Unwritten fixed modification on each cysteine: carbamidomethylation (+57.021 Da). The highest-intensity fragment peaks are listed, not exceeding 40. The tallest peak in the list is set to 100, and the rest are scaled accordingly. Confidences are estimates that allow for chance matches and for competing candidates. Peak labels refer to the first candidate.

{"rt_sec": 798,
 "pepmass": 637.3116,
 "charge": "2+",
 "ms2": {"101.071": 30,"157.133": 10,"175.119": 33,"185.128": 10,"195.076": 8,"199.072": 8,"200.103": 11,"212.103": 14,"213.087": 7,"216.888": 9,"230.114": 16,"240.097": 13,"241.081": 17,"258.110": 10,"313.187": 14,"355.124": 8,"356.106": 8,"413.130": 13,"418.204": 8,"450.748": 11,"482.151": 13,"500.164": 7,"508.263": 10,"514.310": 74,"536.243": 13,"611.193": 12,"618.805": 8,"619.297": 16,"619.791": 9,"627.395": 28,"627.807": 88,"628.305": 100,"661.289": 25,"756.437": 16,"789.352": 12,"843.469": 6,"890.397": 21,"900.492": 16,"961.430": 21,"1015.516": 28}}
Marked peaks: y1 +R 175.119, y3 +NE 418.204, y6 +GGE 661.289, y7 +Q 789.352, y8 +T 890.397, y9 +A 961.430, b2 +LA 185.128, b3 +Q 313.187, y10-H2O^2+ 536.243, a2 157.133, prec-H2O^2+ 628.305, imm(Q) 101.071
Peptide call: LAQATQGGENER, probability 0.98
Formula: C50H84N18O21
Theoretical neutral mass: 1272.6058 Da
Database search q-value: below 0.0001
Observed mass: 1272.609 Da
Residues the ladder does not order: L1-A2, G7-E9, N10-E11
Probable second peptide in the scan: QEDGSELPNKR (2+), giving b2 258.110, y4 514.310, y5 627.395, y6 756.437, y7 843.469, y8 900.492, y9 1015.516

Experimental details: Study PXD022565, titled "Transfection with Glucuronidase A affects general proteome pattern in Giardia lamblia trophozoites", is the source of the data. Species of origin: Giardia duodenalis assemblage B. The sample: strain: WBC6; material: trophozoites; genotype: wild type (untransfected); medium: modified TYI-S-33. The peptides come from proteins digested with trypsin. The instrument was Q Exactive HF, and the fragmentation method was HCD.